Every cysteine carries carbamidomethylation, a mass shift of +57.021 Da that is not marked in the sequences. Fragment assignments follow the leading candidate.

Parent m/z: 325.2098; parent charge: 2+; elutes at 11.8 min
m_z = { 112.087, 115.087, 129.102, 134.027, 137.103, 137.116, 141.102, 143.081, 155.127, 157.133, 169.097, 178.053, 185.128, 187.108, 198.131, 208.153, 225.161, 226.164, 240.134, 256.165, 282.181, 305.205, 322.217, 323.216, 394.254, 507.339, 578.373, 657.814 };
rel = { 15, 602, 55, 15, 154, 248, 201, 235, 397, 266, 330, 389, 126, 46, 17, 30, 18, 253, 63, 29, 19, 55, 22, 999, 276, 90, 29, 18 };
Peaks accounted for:
155.127: y1 +K[+8.0142]
226.164: y2 +A
323.216: y3 +P
394.254: y4 +A
507.339: y5 +L
578.373: y6 +A
143.081: b2 +AA
256.165: b3 +L
137.116: y1-H2O
208.153: y2-H2O
305.205: y3-H2O
115.087: a2
141.102: int. AP-CO
157.133: int. AL-CO
169.097: int. AP
185.128: int. AL
240.134: int. APA
282.181: int. LAP
Rank 1: AALAPAK[+8.0142] - 99%
Theoretical neutral mass: 648.4050 Da; Error: +0.1 ppm; Backbone bonds with an ion: 6 of 6; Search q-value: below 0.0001; Neutral mass: 648.405 Da; Stretches of unproven order: none

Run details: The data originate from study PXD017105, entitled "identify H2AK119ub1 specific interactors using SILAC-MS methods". The sample was taken from Homo sapiens. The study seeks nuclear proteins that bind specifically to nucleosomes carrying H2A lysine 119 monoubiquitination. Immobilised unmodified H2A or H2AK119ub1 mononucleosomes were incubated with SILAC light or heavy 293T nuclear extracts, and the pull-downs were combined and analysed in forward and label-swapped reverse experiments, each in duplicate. Conditions of this sample: strain: HEK293T; material: nuclear extract pull-down; extract: mononucleosome pull-down, in-gel digest; bait: H2AK119ub1 mononucleosome and unmodified H2A mononucleosome mixed. The protein sample was treated with trypsin for digestion. Spectra were recorded on Q Exactive using HCD fragmentation.